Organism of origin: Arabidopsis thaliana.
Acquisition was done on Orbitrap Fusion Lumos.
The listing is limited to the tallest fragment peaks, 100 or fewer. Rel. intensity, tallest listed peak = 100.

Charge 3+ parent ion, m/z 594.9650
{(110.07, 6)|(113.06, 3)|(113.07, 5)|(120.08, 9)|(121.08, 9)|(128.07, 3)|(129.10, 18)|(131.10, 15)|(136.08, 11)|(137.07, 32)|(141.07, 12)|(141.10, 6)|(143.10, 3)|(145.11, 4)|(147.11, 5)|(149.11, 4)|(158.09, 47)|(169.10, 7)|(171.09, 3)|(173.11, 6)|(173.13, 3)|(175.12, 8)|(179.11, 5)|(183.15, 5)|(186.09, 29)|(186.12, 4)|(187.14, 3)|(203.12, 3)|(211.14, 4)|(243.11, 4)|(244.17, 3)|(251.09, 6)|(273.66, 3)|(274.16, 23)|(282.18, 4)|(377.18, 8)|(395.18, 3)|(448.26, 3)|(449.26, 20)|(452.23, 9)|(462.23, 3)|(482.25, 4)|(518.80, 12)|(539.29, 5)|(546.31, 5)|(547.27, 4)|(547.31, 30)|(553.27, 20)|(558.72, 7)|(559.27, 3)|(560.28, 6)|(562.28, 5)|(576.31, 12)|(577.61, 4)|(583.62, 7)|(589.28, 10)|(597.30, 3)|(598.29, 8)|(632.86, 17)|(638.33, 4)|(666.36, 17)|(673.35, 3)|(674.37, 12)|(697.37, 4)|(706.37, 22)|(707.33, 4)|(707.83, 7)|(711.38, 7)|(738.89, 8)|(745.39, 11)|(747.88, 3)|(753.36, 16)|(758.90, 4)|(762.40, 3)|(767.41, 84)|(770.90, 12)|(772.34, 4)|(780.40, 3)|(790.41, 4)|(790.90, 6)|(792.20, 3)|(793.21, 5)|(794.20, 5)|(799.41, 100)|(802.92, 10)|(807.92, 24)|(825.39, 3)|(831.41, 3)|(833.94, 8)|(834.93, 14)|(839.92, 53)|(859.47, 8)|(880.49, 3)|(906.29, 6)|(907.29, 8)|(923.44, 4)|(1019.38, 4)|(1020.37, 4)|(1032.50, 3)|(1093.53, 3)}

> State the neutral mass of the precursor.
Taking the proton mass 1.00728 off the m/z and then multiplying by 3 gives 1781.873 Da.

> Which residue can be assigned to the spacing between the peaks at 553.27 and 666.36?
Here the gap is 113.09, a match for leucine or isoleucine (L/I) with its residue mass of 113.08.

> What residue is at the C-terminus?
R, that is, arginine.

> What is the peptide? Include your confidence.
NAGEM(+15.99)LDRLTLTYNR, probability 0.99

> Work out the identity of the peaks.
136.08 imm. Y, 158.09 a(2), 175.12 y(1), 186.09 b(2), 243.11 b(3), 452.23 y(3), 518.80 y(8) 2+, 553.27 y(4), 559.27 b(10) 2+, 576.31 y(9) 2+, 632.86 y(10) 2+, 666.36 y(5), 674.37 y(11)-CH4SO 2+, 697.37 y(11)-H2O 2+, 706.37 y(11) 2+, 738.89 y(12)-CH4SO 2+, 767.41 y(6), 770.90 y(12) 2+, 790.41 y(13)-H2O 2+, 790.90 y(13)-NH3 2+, 799.41 y(13) 2+, 802.92 y(14)-CH4SO 2+, 834.93 y(14) 2+, 880.49 y(7)

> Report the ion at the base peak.
The m/z 799.41 peak is y(13) 2+, meaning the last 13 residues (GEMLDRLTLTYNR), charge 2+.

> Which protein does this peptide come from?
ATP synthase subunit gamma, mitochondrial (ATPC, Q96250), residues 287 to 301.